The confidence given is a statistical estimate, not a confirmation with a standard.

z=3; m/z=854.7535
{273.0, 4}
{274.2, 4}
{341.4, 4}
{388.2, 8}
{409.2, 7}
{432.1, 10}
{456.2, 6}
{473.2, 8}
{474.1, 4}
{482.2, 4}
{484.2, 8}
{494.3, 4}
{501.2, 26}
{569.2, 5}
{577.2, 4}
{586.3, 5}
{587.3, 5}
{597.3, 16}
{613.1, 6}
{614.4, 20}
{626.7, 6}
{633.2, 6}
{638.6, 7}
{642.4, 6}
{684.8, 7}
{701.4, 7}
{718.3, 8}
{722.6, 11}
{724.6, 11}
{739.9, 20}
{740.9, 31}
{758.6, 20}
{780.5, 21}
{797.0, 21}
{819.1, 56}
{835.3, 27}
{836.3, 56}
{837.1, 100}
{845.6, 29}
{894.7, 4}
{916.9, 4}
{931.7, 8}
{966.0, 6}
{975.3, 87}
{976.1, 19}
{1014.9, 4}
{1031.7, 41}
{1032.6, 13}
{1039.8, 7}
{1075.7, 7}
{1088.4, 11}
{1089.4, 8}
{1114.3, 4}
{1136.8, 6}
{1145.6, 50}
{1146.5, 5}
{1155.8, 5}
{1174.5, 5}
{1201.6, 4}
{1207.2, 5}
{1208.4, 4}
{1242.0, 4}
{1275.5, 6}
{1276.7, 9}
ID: C(cam)LNLISD(cam)SNINNSSVAEKEEIR
Estimated confidence: 0.30
Peak annotations: 931.7: y16++, 975.3: y17++, 1031.7: y18++, 1088.4: y19++, 1201.6: y21++, 274.2: b2, 388.2: b3, 501.2: b4, 614.4: b5, 701.4: b6, 484.2: b4-NH3, 597.3: b5-NH3, 642.4: b11-H2O++

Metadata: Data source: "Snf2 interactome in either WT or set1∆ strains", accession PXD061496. Derived from Saccharomyces cerevisiae. The study asks whether the histone H3K4 methyltransferase complex SET1C/COMPASS interacts with and methylates the SWI/SNF remodeler subunit Snf2 in vivo. GFP-tagged Snf2 was affinity-purified with GFP nanobodies from wild-type and set1 deletion yeast strains (three biological replicates each, plus untagged controls), and co-purifying proteins and modifications were identified by LC-MS/MS. Digestion was done with trypsin. Source instrument: Orbitrap Fusion. Fragment m/z values are accurate only to about 0.5.